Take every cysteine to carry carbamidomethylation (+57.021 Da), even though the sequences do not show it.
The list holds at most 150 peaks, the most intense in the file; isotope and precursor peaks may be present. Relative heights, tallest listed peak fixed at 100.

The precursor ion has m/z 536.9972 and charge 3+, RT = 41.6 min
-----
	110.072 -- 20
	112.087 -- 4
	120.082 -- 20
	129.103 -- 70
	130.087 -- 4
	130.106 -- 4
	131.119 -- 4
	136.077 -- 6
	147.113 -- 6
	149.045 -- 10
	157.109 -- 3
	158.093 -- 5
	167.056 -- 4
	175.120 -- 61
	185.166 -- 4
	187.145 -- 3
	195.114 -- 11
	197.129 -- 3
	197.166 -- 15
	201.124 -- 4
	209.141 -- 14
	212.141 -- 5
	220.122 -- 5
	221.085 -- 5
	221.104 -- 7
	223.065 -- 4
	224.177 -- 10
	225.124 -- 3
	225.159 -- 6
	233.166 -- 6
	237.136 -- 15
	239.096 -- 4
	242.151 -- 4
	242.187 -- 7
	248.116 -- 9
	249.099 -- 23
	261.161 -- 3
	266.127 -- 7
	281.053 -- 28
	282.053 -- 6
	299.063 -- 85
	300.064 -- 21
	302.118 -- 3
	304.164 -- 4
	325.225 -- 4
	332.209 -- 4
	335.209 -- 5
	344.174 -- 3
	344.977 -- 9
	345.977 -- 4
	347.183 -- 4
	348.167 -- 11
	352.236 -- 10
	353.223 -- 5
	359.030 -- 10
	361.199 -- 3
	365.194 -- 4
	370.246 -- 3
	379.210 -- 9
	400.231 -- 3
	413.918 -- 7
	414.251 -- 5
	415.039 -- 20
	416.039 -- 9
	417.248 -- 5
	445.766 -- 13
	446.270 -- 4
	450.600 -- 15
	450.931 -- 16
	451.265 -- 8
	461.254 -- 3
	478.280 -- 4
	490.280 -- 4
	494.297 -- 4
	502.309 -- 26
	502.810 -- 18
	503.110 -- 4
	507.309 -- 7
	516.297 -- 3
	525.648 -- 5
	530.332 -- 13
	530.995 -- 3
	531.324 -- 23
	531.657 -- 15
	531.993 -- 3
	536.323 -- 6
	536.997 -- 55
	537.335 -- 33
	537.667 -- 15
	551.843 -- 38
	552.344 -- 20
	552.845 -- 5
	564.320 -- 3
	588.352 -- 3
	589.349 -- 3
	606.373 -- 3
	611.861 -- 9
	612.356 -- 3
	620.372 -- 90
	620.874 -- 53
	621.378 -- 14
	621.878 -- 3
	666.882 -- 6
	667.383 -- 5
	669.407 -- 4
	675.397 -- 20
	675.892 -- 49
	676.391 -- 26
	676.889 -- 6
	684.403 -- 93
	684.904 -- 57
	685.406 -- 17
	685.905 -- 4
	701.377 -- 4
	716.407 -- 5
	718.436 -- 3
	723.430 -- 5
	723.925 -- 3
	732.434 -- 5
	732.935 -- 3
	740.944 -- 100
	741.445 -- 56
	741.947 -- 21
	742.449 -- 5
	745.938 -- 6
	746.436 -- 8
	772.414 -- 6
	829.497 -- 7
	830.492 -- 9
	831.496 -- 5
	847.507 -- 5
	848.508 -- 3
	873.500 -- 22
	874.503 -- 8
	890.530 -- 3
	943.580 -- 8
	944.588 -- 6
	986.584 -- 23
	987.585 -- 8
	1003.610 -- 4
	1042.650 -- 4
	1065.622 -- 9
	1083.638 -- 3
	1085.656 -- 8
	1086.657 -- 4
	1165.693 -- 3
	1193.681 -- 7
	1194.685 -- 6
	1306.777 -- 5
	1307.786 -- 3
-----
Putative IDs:
1) KLQHVLGFRLIER 99%
Mass error: +4.6 ppm | Matched intensity: 66% | Precursor neutral mass: 1607.970 Da | Residues whose order the peaks leave open: G7-R9
Interpreted peaks:
mz,ion
740.94,y12++
684.40,y11++
620.37,y10++
175.12,y1
684.90,y11++ M+1
741.45,y12++ M+1
537.00,prec+++
620.87,y10++ M+1
675.89,y11-NH3++
551.84,y9++
537.34,prec+++ M+1
676.39,y11-NH3++ M+1
502.31,y8++
986.58,y8-NH3
531.32,prec-NH3+++
873.50,y7-NH3
741.95,y12++ M+2
120.08,immonium F
675.40,y11-H2O++
110.07,immonium H
552.34,y9++ M+1
502.81,y8++ M+1
685.41,y11++ M+2
537.67,prec+++ M+2
237.14,internal HV
531.66,prec-NH3+++ M+1
209.14,internal HV-CO
621.38,y10++ M+2
445.77,y7++
530.33,y4
352.24,b3-H2O
224.18,b2-H2O
379.21,internal LQH
611.86,y10-NH3++
1085.66,y9-NH3
987.59,y8-NH3 M+1
874.50,y7-NH3 M+1
266.13,internal QH
413.92,y10+++
507.31,b4
242.19,b2
676.89,y11-NH3++ M+2
225.16,b2-NH3
335.21,y5-NH3++
552.85,y9++ M+2
414.25,y10+++ M+1
158.09,y1-NH3
353.22,b3-NH3
417.25,y3
742.45,y12++ M+3
732.43,y12-NH3++
365.19,internal QHV
478.28,internal LQHV
1003.61,y8
242.15,internal LQ
685.91,y11++ M+3
494.30,y12+++
112.09,immonium R-NH3
304.16,y2
669.41,y5-NH3
1086.66,y9-NH3 M+1
446.27,y7++ M+1
490.28,b4-NH3
621.88,y10++ M+3
589.35,b5-NH3
370.25,b3
531.99,prec-NH3+++ M+2
606.37,b5
890.53,y7
531.00,prec-H2O+++
361.20,internal GFR
732.94,y12-NH3++ M+1
157.11,y1-H2O

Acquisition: Organism(s): Homo sapiens. Protease: trypsin. Fragmentation type: HCD.